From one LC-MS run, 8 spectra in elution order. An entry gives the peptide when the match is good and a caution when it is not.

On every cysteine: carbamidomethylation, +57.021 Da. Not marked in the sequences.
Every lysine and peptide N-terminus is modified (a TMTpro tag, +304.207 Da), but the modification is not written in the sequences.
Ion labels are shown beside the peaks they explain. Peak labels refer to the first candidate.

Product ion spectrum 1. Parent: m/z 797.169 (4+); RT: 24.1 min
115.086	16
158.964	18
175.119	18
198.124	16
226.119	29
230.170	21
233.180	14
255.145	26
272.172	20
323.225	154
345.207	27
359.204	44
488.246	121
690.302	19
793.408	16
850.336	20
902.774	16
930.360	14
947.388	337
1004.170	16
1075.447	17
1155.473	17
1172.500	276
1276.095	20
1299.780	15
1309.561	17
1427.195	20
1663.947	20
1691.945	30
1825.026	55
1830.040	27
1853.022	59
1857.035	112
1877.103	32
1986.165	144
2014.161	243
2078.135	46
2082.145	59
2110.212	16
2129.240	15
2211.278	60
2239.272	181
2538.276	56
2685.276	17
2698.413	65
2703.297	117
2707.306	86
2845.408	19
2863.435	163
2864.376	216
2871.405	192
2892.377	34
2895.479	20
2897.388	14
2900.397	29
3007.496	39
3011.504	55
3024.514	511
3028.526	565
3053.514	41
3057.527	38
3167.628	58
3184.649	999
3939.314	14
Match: no confident match

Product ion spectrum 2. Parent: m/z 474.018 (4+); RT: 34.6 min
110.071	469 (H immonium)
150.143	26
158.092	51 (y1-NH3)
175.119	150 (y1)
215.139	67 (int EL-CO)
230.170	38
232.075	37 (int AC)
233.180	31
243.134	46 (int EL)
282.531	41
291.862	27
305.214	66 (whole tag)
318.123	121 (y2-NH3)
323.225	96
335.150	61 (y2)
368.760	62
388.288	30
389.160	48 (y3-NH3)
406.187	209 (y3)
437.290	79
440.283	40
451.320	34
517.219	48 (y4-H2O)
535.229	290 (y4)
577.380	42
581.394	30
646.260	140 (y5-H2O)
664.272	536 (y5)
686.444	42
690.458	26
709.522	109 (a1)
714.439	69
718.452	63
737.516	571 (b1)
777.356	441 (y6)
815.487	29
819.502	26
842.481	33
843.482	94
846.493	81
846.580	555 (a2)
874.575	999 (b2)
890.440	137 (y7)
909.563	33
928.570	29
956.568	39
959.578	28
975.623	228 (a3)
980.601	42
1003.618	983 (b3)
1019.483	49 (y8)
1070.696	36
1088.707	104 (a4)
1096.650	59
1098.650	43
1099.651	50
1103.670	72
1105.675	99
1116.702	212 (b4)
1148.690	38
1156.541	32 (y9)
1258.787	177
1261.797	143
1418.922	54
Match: KHELLEEACR
How sure: high, 99%
Alternative assignments: nothing close

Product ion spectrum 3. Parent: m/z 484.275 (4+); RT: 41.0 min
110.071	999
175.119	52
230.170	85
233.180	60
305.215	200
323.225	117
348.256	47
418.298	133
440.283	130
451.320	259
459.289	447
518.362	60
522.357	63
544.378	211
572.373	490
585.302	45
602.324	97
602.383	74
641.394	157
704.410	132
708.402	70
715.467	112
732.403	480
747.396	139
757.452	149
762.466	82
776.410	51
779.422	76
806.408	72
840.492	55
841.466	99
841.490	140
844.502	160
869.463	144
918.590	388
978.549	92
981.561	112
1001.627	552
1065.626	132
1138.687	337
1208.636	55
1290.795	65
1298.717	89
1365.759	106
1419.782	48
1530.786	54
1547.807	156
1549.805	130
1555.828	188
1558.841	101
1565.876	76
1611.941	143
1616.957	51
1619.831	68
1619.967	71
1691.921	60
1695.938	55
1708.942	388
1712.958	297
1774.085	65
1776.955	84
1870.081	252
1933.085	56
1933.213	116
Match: no reliable match

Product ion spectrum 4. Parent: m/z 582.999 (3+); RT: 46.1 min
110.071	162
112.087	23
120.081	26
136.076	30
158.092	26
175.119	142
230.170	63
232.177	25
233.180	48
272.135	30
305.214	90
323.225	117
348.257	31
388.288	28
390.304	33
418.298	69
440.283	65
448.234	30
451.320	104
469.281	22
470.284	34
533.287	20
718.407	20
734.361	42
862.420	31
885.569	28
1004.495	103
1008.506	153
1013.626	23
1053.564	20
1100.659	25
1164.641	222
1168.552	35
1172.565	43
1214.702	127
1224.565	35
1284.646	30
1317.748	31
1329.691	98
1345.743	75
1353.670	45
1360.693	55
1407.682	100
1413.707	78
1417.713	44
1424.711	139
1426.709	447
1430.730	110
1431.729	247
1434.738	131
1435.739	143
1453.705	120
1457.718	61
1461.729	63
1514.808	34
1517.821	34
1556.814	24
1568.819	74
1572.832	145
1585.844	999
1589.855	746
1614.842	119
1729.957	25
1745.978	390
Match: none found

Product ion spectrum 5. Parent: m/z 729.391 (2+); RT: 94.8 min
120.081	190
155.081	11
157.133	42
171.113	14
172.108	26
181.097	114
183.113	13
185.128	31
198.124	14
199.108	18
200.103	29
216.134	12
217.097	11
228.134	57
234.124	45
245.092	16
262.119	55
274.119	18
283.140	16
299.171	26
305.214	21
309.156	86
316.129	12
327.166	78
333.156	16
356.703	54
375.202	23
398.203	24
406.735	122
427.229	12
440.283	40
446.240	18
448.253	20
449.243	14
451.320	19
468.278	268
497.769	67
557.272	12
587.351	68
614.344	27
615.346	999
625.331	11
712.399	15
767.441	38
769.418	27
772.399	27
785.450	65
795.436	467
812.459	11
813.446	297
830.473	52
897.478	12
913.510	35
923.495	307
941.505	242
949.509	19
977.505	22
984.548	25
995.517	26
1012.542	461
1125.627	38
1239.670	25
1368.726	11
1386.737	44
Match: no reliable match

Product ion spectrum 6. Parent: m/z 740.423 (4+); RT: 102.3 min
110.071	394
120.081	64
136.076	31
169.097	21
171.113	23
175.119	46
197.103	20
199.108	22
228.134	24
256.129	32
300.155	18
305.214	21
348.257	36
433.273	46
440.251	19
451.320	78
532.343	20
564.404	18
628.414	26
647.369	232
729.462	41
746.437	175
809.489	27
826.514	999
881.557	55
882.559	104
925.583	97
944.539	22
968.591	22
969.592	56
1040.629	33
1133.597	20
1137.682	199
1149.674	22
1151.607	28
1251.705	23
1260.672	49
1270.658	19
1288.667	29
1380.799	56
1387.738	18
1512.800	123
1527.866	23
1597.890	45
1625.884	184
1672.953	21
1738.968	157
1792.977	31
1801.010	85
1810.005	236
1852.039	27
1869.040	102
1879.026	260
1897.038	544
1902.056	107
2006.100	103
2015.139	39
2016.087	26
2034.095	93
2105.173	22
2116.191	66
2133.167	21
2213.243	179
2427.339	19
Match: unknown

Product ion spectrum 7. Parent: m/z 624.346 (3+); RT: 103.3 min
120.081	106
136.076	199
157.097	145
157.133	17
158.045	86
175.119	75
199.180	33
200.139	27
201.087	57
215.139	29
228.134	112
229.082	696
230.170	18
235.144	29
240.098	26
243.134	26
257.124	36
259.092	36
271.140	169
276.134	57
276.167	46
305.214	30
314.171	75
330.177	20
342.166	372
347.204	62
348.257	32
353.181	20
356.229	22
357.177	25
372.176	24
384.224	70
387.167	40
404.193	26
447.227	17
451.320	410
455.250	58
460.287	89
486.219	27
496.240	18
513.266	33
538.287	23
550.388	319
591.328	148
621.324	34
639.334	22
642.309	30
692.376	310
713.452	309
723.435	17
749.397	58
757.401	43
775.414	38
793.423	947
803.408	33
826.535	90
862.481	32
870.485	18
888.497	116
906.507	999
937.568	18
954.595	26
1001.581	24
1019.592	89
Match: no confident match

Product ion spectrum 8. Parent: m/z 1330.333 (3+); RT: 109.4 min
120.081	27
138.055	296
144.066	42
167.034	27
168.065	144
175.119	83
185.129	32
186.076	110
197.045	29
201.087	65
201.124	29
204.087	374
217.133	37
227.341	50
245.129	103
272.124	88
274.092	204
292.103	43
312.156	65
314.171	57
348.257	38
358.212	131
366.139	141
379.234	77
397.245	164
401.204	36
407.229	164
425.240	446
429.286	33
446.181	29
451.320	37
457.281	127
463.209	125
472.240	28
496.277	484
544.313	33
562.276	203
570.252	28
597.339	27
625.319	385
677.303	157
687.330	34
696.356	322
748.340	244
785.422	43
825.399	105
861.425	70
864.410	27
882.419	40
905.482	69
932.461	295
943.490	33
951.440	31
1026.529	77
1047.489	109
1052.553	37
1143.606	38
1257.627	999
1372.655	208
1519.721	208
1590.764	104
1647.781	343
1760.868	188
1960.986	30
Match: no peptide assigned

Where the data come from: The sample analysed here came from Rattus norvegicus. Sample conditions: material: hippocampus; time: aged (70 weeks old at start); tmt mix: ethanol gavage and water gavage rats; fraction: 1. Digestion: trypsin. The instrument used was Q Exactive HF.